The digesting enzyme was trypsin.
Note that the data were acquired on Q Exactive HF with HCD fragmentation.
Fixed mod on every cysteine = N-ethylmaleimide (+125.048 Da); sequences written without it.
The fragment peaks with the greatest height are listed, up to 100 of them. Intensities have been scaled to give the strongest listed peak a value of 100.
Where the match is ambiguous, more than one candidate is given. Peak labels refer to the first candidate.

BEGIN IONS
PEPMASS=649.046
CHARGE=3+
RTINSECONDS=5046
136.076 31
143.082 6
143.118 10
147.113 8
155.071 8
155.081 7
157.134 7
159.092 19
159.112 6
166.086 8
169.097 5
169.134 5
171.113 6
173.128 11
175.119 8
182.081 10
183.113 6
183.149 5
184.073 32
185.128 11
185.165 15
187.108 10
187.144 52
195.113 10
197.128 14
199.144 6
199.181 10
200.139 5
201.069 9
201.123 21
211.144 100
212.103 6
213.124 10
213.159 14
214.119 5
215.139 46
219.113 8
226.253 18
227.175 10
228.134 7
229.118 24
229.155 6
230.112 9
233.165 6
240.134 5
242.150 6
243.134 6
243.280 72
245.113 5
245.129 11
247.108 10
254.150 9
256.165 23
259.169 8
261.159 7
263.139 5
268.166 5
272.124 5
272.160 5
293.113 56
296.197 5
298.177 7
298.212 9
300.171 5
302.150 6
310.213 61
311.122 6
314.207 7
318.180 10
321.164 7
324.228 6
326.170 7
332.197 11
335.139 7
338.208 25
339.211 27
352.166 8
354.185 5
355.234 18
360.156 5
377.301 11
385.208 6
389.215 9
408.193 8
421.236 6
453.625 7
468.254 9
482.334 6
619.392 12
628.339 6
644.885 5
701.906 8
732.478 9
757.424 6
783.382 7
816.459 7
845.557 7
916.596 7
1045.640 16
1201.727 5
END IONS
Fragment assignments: 185.13 (y1 +R(+10.01)); 298.21 (y2 +L); 482.33 (y4 +AI); 619.39 (y5 +H); 732.48 (y6 +I); 845.56 (y7 +L); 916.60 (y8 +A); 1045.64 (y9 +E); 1201.73 (y11 +GV); 644.89 (y12^2 +S); 701.91 (y13^2 +N); 816.46 (y15^2 +TQ); 215.14 (b2 +TL); 314.21 (b3 +V); 757.42 (y14-NH3^2); 197.13 (b2-H2O); 296.20 (b3-H2O); 187.14 (a2)
Assignment: TLVTQNSGVEALIHAILR(+10.01)
Confidence in the match: 90%
Runners-up: none
Formula: C79[13C]6H147N21[15N]4O26
Explained intensity: 18%
Bonds covered: 13 of 17
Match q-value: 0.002
Precursor neutral mass: 1944.116 Da
Residues whose order the peaks leave open: T1-L2, T4-Q5, G8-V9, A15-I16